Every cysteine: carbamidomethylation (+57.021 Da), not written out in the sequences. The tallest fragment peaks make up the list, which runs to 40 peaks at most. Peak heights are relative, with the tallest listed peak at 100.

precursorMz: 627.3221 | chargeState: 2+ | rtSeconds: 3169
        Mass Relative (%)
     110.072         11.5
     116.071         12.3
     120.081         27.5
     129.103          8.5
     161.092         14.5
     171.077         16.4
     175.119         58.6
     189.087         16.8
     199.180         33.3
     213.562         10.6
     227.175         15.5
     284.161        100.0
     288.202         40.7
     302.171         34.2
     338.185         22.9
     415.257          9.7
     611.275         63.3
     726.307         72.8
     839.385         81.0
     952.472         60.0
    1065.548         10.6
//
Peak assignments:
mz,ion
175.119,y1
338.185,y2
611.275,y5
726.307,y6
839.385,y7
952.472,y8
1065.548,y9
189.087,b2
302.171,b3
415.257,b4
171.077,b2-H2O
284.161,b3-H2O
161.092,a2
199.180,int(LL-CO)
227.175,int(LL)
Candidates:
1. STLLLDSGEYR, 99%
PTMs: none; Elemental formula: C54H88N14O20; Theoretical neutral mass: 1252.6299 Da; Share of listed intensity explained: 85%; Backbone bonds with an ion: 7 of 10; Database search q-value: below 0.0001; Measured neutral mass: 1252.630 Da; Order not fixed by the main ion series: S1-T2, S7-E9

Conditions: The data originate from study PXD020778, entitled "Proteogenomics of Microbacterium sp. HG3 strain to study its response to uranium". Taxon: Microbacterium sp. Cleavage enzyme: trypsin. Acquisition was done on Q Exactive HF.